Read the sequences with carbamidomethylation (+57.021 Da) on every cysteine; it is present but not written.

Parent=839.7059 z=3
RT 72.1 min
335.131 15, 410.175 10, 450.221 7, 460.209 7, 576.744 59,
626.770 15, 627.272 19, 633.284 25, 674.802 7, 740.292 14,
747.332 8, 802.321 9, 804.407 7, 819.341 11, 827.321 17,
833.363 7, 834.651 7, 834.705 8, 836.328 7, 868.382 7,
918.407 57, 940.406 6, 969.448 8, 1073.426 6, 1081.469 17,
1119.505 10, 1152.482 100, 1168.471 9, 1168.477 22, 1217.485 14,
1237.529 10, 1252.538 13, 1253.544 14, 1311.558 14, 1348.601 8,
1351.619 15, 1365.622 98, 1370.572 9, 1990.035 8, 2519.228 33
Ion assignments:
- 740.292: y6
- 827.321: y7
- 940.406: y8
- 1152.482: y10
- 576.744: y10++
- 633.284: y11++
- 819.341: b7
- 410.175: b7++
- 918.407: b8
- 1081.469: b9
- 1252.538: b11
- 626.770: b11++
- 1365.622: b12
- 802.321: b7-NH3
- 1348.601: b12-NH3
- 674.802: b12-NH3++
- 335.131: internal NGY
- 627.272: b11++ M+1
- 1253.544: b11 M+1
Proposed peptide: M[Oxidation]HSINGYVYGNLPDLSMCMGNK
How sure: highly likely
Formula: C106H165N29O34S4
Calculated monoisotopic mass: 2516.0957 Da
Precursor error: +0.1 ppm
Matched intensity: 70%
Bonds covered: 8 of 21
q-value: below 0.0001
Observed mass: 2516.096 Da

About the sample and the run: Cleaved with trypsin. The experiment used timsTOF Pro as its mass spectrometer.